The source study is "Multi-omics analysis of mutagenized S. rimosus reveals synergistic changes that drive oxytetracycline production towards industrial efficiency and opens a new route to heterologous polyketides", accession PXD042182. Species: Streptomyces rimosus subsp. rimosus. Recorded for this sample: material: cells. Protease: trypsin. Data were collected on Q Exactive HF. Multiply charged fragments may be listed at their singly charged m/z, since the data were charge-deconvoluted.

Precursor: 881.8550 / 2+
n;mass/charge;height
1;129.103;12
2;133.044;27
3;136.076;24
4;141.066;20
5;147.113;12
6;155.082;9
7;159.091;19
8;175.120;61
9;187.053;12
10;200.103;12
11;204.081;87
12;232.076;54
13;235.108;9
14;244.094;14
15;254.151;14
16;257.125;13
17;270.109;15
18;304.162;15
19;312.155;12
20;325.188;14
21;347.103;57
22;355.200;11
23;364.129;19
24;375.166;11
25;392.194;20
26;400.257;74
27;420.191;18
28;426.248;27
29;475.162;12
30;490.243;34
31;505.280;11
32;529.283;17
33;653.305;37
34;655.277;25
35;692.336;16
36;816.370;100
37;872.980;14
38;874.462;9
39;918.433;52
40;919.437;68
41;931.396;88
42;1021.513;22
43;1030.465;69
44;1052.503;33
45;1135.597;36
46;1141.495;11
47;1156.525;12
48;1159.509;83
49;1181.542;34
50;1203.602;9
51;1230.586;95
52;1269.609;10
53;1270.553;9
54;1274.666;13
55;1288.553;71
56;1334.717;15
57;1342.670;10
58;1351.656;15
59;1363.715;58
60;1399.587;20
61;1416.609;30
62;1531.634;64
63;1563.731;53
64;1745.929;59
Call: C(cam)ADQEEVDYYWER
How sure: very strong
Mods: carbamidomethylation on C1; Elemental formula: C76H103N19O28S; Monoisotopic mass: 1761.6941 Da; Share of listed intensity explained: 49%; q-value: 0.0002; Protein match: 3-demethylubiquinone-9 3-methyltransferase (SRIMR7_04000, A0ABY3YUF6); Location: 82-94; Protein's organism: Streptomyces rimosus; Order not fixed by the main ion series: C1-A2
Peak identities: {"175.120": "y1 +R", "304.162": "y2 +E", "490.243": "y3 +W", "653.305": "y4 +Y", "816.370": "y5 +Y", "931.396": "y6 +D", "1030.465": "y7 +V", "1159.509": "y8 +E", "1288.553": "y9 +E", "1416.609": "y10 +Q", "1531.634": "y11 +D", "232.076": "b2 +C(cam)A", "347.103": "b3 +D", "475.162": "b4 +Q", "1141.495": "y8-H2O", "1399.587": "y10-NH3", "133.044": "a1", "204.081": "a2", "244.094": "internal DQ", "136.076": "Y immonium", "159.091": "W immonium"}